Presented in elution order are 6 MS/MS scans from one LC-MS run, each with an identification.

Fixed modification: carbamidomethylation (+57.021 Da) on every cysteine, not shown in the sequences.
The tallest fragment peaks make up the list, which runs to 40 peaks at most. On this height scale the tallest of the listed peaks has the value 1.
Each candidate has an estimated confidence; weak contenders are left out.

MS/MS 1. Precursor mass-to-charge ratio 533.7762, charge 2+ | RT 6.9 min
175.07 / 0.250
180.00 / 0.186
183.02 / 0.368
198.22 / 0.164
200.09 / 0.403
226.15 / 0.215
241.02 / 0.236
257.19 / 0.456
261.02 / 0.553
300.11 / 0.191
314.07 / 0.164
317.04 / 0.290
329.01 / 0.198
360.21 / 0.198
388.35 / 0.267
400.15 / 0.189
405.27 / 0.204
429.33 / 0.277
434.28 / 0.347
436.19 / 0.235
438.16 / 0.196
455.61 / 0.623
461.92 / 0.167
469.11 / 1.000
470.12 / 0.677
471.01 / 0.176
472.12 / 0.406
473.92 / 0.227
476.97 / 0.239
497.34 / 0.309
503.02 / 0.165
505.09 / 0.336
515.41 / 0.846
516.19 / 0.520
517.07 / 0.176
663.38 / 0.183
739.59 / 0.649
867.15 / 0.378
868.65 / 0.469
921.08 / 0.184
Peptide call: AQGAGGQHVNK
Posterior probability: 0.99
Formula: C43H71N17O15; Source protein: Peptidyl-tRNA hydrolase ArfB (arfB, P40711)
Annotated peaks: 261.02 is y2 | 360.21 is y3 | 497.34 is y4 | 739.59 is y7 | 434.28 is y9^2 | 200.09 is b2 | 257.19 is b3 | 183.02 is b2-NH3 | 300.11 is a4

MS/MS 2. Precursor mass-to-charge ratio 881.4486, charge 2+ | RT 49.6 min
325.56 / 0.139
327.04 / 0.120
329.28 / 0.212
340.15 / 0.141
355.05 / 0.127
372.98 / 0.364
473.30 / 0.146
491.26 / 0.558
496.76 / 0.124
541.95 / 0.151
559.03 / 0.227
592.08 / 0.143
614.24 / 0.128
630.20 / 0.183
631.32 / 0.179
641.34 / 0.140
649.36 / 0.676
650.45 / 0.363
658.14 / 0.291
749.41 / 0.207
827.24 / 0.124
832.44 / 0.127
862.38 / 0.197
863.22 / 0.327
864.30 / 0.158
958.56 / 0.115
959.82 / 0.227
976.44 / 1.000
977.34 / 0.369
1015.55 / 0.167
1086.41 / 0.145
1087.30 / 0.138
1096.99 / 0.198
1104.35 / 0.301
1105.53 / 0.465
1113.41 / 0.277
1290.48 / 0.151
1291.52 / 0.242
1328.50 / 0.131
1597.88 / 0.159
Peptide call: VNEEWKNNVGTGSTVK
Posterior probability: 0.99
Formula: C75H120N22O27; Source protein: Phosphate-binding protein PstS (pstS, P0AG82)
Annotated peaks: 491.26 is y5 | 592.08 is y6 | 649.36 is y7 | 862.38 is y9 | 976.44 is y10 | 1104.35 is y11 | 1290.48 is y12 | 658.14 is b5 | 1113.41 is b9 | 1328.50 is b12 | 473.30 is y5-H2O | 1086.41 is y11-H2O | 641.34 is b5-NH3 | 630.20 is a5 | 650.45 is y7 M+1 | 977.34 is y10 M+1

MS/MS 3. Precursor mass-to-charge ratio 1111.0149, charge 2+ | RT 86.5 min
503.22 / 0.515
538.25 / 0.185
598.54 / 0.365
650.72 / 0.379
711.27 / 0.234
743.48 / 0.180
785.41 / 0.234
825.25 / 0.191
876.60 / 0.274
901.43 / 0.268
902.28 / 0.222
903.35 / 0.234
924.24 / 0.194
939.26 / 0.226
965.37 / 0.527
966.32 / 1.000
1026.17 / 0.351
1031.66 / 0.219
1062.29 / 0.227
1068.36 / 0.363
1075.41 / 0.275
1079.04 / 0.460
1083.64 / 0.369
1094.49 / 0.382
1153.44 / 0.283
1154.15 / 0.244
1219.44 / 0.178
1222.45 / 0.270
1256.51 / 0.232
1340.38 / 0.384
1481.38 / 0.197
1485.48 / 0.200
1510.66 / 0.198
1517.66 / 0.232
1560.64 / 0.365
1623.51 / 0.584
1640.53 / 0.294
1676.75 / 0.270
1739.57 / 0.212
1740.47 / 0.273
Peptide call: [Gln->pyro-Glu]-QGEGKDLNNESTPM[Oxidation]AFENIK
Posterior probability: 0.90
Formula: C93H145N25O36S; Source protein: Uncharacterized lipoprotein YdcL (ydcL, P64452)
Annotated peaks: 503.22 is y4 | 965.37 is y8 | 1153.44 is y10 | 1510.66 is y13 | 1623.51 is y14 | 711.27 is b7 | 825.25 is b8 | 939.26 is b9 | 1068.36 is b10 | 1256.51 is b12

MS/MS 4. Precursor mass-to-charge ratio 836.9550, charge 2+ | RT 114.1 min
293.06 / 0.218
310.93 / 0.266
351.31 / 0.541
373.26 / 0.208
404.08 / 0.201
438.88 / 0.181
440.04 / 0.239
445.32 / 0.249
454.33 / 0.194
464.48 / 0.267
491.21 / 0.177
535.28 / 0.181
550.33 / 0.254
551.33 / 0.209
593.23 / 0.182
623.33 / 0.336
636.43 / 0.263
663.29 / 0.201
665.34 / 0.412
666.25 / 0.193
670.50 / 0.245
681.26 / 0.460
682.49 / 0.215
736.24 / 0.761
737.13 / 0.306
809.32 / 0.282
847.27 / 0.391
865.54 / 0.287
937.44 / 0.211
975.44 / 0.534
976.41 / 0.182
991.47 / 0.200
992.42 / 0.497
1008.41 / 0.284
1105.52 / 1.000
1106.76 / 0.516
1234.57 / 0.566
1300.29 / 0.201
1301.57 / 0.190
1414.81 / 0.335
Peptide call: [Gln->pyro-Glu]-QKAQEIQQAYELIK
Posterior probability: 0.99
Formula: C75H121N19O24; Source protein: Co-chaperone protein DjlA (djlA, Q7AHS5)
Annotated peaks: 373.26 is y3 | 665.34 is y5 | 736.24 is y6 | 992.42 is y8 | 1105.52 is y9 | 1234.57 is y10 | 681.26 is b6 | 809.32 is b7 | 937.44 is b8 | 1008.41 is b9 | 975.44 is y8-NH3 | 293.06 is b3-H2O | 663.29 is b6-H2O | 991.47 is b9-NH3 | 666.25 is y5 M+1 | 737.13 is y6 M+1 | 976.41 is y8-NH3 M+1

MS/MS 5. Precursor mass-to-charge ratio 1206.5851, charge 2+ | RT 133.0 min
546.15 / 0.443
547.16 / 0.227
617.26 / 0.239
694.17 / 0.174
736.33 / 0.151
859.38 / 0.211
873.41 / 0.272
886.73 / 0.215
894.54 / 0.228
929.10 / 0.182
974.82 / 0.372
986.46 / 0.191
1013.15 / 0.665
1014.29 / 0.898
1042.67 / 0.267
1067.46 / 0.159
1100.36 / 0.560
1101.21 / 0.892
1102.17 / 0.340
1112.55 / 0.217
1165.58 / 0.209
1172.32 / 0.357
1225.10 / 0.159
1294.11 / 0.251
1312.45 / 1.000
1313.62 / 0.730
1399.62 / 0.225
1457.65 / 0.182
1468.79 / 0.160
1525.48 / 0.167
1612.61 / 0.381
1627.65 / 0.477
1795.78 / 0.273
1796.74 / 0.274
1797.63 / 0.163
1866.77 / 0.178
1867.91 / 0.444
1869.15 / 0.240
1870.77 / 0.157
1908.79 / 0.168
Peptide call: AIAALDCNDRLVSPEGLAPEWD
Posterior probability: 0.90
Formula: C104H162N28O36S; Source protein: Methylglyoxal reductase DkgB (dkgB, Q8X7Z7)
Annotated peaks: 546.15 is y4 | 617.26 is y5 | 1013.15 is y9 | 1312.45 is y12 | 1468.79 is y13 | 1399.62 is b13 | 1795.78 is b17 | 1866.77 is b18 | 1100.36 is y10 or b10 | 1313.62 is y12 M+1 | 1796.74 is b17 M+1

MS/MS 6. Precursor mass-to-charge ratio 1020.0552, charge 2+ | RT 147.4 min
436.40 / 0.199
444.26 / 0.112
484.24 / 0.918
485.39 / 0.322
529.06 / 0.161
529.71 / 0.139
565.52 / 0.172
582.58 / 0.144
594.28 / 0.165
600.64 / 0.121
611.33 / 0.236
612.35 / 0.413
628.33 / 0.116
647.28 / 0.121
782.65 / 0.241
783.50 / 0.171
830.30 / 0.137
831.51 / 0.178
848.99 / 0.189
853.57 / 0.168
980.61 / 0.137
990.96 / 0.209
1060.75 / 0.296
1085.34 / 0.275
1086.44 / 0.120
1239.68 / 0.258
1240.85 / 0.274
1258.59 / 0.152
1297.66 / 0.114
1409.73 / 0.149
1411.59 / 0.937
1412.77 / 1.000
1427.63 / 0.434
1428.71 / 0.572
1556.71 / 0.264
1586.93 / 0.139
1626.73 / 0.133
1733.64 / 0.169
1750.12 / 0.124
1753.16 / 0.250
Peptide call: [Gln->pyro-Glu]-QQTIGALQDFTAGLQPVLR
Posterior probability: 0.90
Formula: C91H147N25O28; Source protein: DNA mismatch repair protein MutS (mutS, P23909)
Annotated peaks: 484.24 is y4 | 612.35 is y5 | 782.65 is y7 | 853.57 is y8 | 1085.34 is b10 | 1427.63 is b14 | 594.28 is y5-H2O | 1239.68 is b12-H2O | 1297.66 is b13-NH3 | 1409.73 is b14-H2O | 485.39 is y4 M+1 | 1086.44 is b10 M+1

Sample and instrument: The sample was sourced from Escherichia coli. Conditions of this sample: material: cells. Protease used: trypsin. Mass spectrometer: LTQ Orbitrap Elite. Fragmentation method: CID. MS2 resolution: low (0.5 m/z tolerance).